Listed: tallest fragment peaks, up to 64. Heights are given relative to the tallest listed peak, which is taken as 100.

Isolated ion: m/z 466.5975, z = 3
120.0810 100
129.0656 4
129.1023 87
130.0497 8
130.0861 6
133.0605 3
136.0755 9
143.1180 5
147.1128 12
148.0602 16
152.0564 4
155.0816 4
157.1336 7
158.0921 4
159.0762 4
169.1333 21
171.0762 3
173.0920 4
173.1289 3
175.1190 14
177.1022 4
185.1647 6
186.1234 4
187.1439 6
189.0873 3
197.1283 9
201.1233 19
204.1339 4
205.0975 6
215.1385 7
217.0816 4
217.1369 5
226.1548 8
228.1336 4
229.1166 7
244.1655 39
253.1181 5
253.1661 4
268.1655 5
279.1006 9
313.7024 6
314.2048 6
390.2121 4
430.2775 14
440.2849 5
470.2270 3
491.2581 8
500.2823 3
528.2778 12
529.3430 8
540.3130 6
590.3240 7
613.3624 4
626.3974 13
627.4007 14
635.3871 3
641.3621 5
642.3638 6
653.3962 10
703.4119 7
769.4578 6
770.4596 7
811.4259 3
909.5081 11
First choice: FGGVKPVGSEPVPK
Est. probability: 80%
Lower-ranked matches: -
Observed mass: 1396.771 Da
Ions assigned: imm(F) at 120.0810; y1-H2O at 129.1023; y1-NH3 at 130.0861; y1 at 147.1128; a2 at 177.1022; b2 at 205.0975; y2-H2O at 226.1548; y2 at 244.1655; y4 at 440.2849; internal PVGSE at 470.2270; b11 2+ at 528.2778; y9 at 909.5081

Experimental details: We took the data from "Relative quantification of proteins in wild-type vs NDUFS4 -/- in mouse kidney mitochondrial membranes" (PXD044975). Organism(s): Mus musculus. Sample details: material: kidney mitochondrial membranes; genotype: wild type; health: healthy; time: age 4-5 weeks. The peptides come from proteins digested with trypsin. Spectra were acquired by HCD fragmentation; the instrument was Q Exactive HF.